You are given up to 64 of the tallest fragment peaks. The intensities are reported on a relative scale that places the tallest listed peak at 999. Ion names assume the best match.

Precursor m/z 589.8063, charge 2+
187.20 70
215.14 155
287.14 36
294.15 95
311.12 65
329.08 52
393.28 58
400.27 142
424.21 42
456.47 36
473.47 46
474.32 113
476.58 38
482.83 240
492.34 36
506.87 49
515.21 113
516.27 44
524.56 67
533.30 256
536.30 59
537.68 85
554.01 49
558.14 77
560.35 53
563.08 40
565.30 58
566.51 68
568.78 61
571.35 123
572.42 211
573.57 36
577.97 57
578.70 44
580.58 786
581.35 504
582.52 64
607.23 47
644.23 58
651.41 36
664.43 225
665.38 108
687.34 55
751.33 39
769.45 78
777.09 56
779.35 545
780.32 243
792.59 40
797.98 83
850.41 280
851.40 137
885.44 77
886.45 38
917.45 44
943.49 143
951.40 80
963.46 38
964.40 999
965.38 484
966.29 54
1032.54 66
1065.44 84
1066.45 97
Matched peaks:
294.15	y2
393.28	y3
492.34	y4
607.23	y5
664.43	y6
779.35	y7
850.41	y8
964.40	y9
482.83	y9++
1065.44	y10
533.30	y10++
215.14	b2
329.08	b3
400.27	b4
515.21	b5
687.34	b7
885.44	b9
1032.54	b10
474.32	y4-H2O
311.12	b3-H2O
187.20	a2
580.58	prec-H2O++
516.27	b5 isotope
665.38	y6 isotope
780.32	y7 isotope
851.40	y8 isotope
886.45	b9 isotope
965.38	y9 isotope
Likeliest peptide: ITNADGDVVFK (99%)
PTMs: none; Precursor error: +0.1 ppm; Bond coverage: 10 of 10; Protein match: Uncharacterized protein (KP509_24G020900, A0A8T2RT30); Location: 34-44; Protein's organism: Ceratopteris richardii; Precursor neutral mass: 1177.598 Da; Stretches of unproven order: none

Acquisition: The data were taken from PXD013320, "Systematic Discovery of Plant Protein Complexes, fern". The sample under study is from Ceratopteris richardii. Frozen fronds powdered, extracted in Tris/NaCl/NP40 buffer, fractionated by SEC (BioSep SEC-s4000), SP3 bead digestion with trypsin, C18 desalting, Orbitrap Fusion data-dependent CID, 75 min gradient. Conditions of this sample: run type: fraction series; material: frond extract; extract: native extract, size exclusion chromatography. The proteins had been digested by trypsin. Analysis was carried out on Orbitrap Fusion. Fragments were measured at unit resolution, so match them within 0.5 m/z.